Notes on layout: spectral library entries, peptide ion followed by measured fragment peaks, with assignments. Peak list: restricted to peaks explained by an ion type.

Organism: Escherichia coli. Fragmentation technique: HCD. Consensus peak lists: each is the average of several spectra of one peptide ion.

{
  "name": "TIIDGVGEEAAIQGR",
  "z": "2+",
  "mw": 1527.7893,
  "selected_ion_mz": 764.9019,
  "x": [175.1182,187.1429,215.1377,229.1178,232.1393,360.1968,473.2804,544.3172,615.3540,744.3953,873.4344,930.4579,1029.5273,1086.5453,1201.5688,1314.6519],
  "ab": [9,90,52,7,9,14,9,12,20,19,14,100,11,41,44,22],
  "ann": ["y1","a2","b2","int ID","y2","y3","y4","y5","y6","y7","y8","y9","y10","y11","y12","y13"]
}
Chance of being right: 99%

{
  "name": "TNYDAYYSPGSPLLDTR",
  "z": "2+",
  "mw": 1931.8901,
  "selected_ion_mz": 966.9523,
  "x": [136.0757,175.1190,198.0873,199.0713,216.0978,235.1075,250.1185,276.1665,278.1134,279.0962,361.1510,379.1611,391.1940,393.1402,405.1766,464.1771,476.1767,477.1617,485.2031,494.1882,504.2782,537.2295,547.2144,548.2004,565.2253,700.2922,710.2763,711.2639,714.4143,728.2869,801.4466,858.4684,874.3269,891.3486,938.4995,955.5202,978.3773,1024.5416,1042.5521,1187.6044,1205.6162,1368.6801,1439.7173,1554.7434,1717.8101],
  "ab": [14,6,2,2,35,3,3,55,7,5,2,8,7,6,2,5,4,7,3,12,3,3,8,8,13,4,6,8,19,10,5,9,3,4,3,100,3,4,76,3,65,31,12,11,3],
  "ann": ["Y immonium","y1","b2-H2O","b2-NH3","b2","int AY","int NY-CO","y2","int NY","int YD","b3-H2O","b3","y3","int NYD","int YSPG","int NYDA","b4-H2O","b4-NH3","int AYYS","b4","y4","a5","b5-H2O","b5-NH3","b5","a6","b6-H2O","b6-NH3","y6","b6","y7","y8","b7-NH3","b7","y9-NH3","y9","b8","y10-H2O","y10","y11-H2O","y11","y12","y13","y14","y15"]
}
Chance of being right: 99%

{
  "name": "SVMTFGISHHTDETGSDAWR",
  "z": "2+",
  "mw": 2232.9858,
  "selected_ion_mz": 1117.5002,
  "x": [159.1127,175.1190,187.1074,225.0967,233.0948,318.1472,361.1981,401.1842,419.1944,432.2355,530.2375,548.2549,605.2732,623.2842,637.7715,691.3187,706.3021,718.3635,749.8195,792.3618,806.3656,834.8717,908.4056,921.4050,932.4676,942.4498,958.9318,960.4606,1015.4426,1024.4498,1036.4338,1069.5216,1097.5183,1108.4990,1137.4811,1274.5385,1313.5922,1411.5967,1498.6311,1668.7314,1802.7642,1815.7955],
  "ab": [22,45,24,7,9,15,10,21,15,99,9,10,26,14,14,18,15,9,23,31,11,35,29,67,13,20,32,18,10,33,26,12,21,71,68,100,22,46,70,31,20,14],
  "ann": ["a2","y1","b2","int SH","int MT","b3","y2","b4-H2O","b4","y3","y4-NH3","b5-H2O","b6-H2O","b6","y11++","y6","y12++","b7-H2O","y13++","y7","y14++","y15++","y16++","y8","a9","b9-H2O","y17++","b9","y18-H2O++","y18++","y9","a10","b10","precursor-H2O++","y10","y11","b12","y12","y13","y15","b17","y16"]
}
Chance of being right: 99%